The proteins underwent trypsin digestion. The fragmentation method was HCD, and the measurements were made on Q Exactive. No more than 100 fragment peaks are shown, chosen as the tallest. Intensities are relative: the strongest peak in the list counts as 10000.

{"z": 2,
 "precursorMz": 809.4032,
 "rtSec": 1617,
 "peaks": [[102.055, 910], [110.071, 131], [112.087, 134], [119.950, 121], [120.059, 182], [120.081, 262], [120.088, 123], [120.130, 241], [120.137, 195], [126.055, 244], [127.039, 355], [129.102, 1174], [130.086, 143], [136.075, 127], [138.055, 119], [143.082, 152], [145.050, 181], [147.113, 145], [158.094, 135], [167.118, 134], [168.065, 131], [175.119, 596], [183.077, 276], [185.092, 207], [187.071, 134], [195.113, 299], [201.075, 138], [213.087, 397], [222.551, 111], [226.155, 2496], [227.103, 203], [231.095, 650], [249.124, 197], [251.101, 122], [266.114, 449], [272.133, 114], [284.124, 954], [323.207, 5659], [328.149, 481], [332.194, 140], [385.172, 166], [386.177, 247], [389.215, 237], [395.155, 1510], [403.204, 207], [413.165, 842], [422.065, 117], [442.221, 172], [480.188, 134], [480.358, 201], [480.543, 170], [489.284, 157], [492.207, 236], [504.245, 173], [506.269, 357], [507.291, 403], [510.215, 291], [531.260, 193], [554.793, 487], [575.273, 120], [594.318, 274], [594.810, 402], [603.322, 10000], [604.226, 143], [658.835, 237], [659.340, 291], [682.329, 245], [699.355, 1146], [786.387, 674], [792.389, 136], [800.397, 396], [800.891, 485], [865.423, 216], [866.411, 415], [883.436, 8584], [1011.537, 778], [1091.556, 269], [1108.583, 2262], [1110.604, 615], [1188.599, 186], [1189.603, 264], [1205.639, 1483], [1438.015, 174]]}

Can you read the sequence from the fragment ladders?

Charge 2+ and m/z 809.4032 put the neutral mass of the precursor at 1616.792 Da.

y ions in order from the C-terminus, measured from water plus a proton (19.018):
y1 175.119: +156.101 = R
y3 403.204: +228.085 = maybe M + P, or N + N; order not shown
y4 531.260: +128.056 = Q
y6 699.355: +168.095 = maybe A + P; order not shown
y7 786.387: +87.032 = S
y8 883.436: +97.049 = P
y9 1011.537: +128.101 = K
y10 1108.583: +97.046 = P
y11 1205.639: +97.056 = P
MH+ minus the last y ion: 412.16 = a gap of unknown composition

Beginning at a proton (1.007), read the b ions from the N-terminus:
b(n) 183.077: +182.070 = a gap of unknown composition
b(n) 284.124: +101.047 = T
b(n) 413.165: +129.041 = E
b(n) 510.215: +97.050 = P

Combined: <gap 182.070>TEPPKPS<gap 168.095>Q<gap 228.085>R. These steps give only the mass of each gap.

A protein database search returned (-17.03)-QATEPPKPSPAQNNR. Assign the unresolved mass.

The gap of 182.070 is (-17.03)-QA, calculated 182.069.
The gap of 168.095 is PA, calculated 168.090.
The gap of 228.085 is NN, calculated 228.086.
Total: 1616.791 Da calculated, 1616.792 Da from the precursor.

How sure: 0.99
Labelled peaks: 102.055 imm E; 112.087 imm R-NH3; 158.094 y1-NH3+; 167.118 internal PP-CO; 175.119 y1+; 183.077 b2+; 185.092 internal PS; 195.113 internal PP; 213.087 internal TE-H2O; 226.155 internal PK; 227.103 internal EP; 231.095 internal TE; 266.114 b3-H2O+; 272.133 y2-NH3+; 284.124 b3+; 323.207 internal PPK; 328.149 internal TEP; 385.172 a4+; 386.177 y3-NH3+; 395.155 b4-H2O+; 403.204 y3+; 413.165 b4+; 442.221 y8++; 492.207 b5-H2O+; 506.269 y9++; 507.291 internal PPKPS; 510.215 b5+; 531.260 y4+; 554.793 y10++; 594.318 y11-H2O++; 594.810 y11-NH3++; 603.322 y11++; 658.835 y12-H2O++; 659.340 y12-H2O++ isotope; 682.329 y6-NH3+; 699.355 y6+; 786.387 y7+; 800.397 prec-H2O++; 800.891 prec-NH3++; 865.423 y8-H2O+; 866.411 y8-NH3+; 883.436 y8+; 1011.537 y9+; 1091.556 y10-NH3+; 1108.583 y10+; 1188.599 y11-NH3+; 1189.603 y11-NH3+ isotope; 1205.639 y11+